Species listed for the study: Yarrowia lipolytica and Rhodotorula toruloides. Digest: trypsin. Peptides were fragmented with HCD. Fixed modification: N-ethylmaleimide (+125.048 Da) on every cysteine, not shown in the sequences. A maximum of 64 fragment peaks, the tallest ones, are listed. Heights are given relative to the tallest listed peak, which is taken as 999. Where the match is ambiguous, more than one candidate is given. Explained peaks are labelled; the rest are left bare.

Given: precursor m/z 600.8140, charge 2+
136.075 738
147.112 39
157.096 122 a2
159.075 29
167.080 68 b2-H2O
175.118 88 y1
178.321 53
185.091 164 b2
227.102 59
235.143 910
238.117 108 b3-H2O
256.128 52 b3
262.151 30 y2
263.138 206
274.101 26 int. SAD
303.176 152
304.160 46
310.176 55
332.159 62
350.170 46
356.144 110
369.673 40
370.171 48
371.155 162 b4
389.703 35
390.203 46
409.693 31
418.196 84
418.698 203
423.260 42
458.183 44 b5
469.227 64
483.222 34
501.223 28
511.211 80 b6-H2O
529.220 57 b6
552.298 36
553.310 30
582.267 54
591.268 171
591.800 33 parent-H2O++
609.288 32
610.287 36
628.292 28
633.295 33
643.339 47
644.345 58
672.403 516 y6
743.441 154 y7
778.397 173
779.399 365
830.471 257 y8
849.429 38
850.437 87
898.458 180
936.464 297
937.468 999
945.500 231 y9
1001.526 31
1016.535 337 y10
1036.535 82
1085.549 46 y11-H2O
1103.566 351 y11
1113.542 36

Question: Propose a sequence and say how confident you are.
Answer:
1. PSADSAPSLLSR - very strong, 99%

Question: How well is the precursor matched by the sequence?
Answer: Taking 600.8146 as the calculated m/z, the error equals -1.0 ppm.

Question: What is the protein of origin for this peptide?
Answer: RHTO0S01e12838g1_1 (RHTO0S_01e12838g, A0A061AEQ2, Rhodotorula toruloides), residues 2 to 13 (other genes whose proteins hold it: 1).

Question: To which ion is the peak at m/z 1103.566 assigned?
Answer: It is y11 at m/z 1103.566: the last 11 residues (SADSAPSLLSR), charge 1+.